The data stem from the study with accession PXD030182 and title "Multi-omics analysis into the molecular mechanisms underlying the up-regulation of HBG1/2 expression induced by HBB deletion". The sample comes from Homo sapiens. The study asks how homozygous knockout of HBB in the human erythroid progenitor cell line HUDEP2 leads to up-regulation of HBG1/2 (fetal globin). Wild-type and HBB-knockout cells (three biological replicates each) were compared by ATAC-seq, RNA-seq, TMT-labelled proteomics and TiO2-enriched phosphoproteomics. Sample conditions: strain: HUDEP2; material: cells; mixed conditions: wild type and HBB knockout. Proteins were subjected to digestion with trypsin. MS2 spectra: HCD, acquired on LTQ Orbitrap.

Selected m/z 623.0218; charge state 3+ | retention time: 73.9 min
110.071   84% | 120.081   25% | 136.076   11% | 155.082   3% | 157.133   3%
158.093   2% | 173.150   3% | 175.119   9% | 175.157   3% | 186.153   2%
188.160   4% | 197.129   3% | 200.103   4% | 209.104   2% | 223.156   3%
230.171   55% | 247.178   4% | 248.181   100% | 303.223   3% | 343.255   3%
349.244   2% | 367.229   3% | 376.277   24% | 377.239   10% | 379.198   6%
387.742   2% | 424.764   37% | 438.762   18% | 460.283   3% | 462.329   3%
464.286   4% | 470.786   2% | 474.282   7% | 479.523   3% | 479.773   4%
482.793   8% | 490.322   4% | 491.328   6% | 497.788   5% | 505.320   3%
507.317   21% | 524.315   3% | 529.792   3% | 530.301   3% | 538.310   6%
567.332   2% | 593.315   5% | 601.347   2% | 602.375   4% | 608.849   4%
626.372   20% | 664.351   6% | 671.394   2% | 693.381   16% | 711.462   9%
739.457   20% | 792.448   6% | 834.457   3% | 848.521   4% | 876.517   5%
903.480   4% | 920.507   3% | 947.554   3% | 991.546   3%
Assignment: (tmt)-Q(-nh3)IATLHAQVADMK(tmt)
P(correct): 65%
Other possibilities: (tmt)-IQ(-nh3)ATLHAQVADMK(tmt) (prob. 5%); other (prob. 30%)
These differ by one swap of neighbours.
Peak identities, assuming the first: y1 = 376.277, y2 = 507.317, y4 = 693.381, y5 = 792.448, y6 = 920.507, y7 = 991.546, b4 = 626.372, b5 = 739.457, b6 = 876.517, b6(2+) = 438.762, b7 = 947.554, b7(2+) = 474.282, b8(2+) = 538.310, y6-NH3 = 903.480, b8-NH3(2+) = 529.792, a5 = 711.462, a6 = 848.521, imm H = 110.071, intact tag = 230.171